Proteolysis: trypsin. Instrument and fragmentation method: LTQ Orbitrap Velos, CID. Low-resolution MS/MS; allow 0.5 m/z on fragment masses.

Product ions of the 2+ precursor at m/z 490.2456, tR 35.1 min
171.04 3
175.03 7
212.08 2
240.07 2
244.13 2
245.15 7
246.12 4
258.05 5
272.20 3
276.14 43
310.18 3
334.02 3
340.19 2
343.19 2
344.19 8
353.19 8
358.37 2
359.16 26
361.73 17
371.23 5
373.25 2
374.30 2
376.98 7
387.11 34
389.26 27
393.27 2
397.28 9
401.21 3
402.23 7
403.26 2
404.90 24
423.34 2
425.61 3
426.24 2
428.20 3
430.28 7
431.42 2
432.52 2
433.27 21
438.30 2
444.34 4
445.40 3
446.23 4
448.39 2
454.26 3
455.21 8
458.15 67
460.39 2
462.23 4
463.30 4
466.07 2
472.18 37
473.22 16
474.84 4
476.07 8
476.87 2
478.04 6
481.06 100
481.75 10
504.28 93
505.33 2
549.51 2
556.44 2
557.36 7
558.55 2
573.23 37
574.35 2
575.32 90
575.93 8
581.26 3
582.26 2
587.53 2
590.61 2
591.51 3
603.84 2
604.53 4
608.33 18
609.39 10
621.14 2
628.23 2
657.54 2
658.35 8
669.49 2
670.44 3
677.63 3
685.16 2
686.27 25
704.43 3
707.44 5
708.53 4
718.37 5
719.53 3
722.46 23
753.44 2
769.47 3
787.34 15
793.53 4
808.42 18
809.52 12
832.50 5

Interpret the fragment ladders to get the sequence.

The precursor's neutral mass is 978.477 Da, given m/z 490.2456 and charge 2+.

For the y series, read from the C-terminus and start from water plus a proton (19.018):
y1 175.03: +156.01 = R
y2 276.14: +101.11 = T
y3 389.26: +113.12 = L/I
y4 504.28: +115.02 = D
y5 575.32: +71.04 = A
y6 722.46: +147.14 = F
y7 793.53: +71.07 = A
From the end of the y ladder to the whole peptide (MH+): 185.95 = a gap that may be W, or A + D, or E + G, or S + V (this step gives no order)

These steps get as far as [gap 185.95]AFADLTR, leaving the gaps open. L stands for leucine or isoleucine, which have the same mass.

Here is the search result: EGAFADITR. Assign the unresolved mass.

185.95 Da is EG, whose residues add up to 186.064.
The peptide's calculated mass is 978.477 Da.

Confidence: 0.99
Labelled peaks:
175.03 → y1
240.07 → b3-H2O
276.14 → y2
361.73 → y6++
371.23 → y3-H2O
387.11 → b4-H2O
389.26 → y3
397.28 → y7++
458.15 → b5-H2O
481.06 → parent-H2O++
504.28 → y4
505.33 → y4 isotope
557.36 → y5-H2O
558.55 → y5-H2O isotope
573.23 → b6-H2O
574.35 → b6-H2O isotope
575.32 → y5
686.27 → b7-H2O
722.46 → y6
787.34 → b8-H2O
793.53 → y7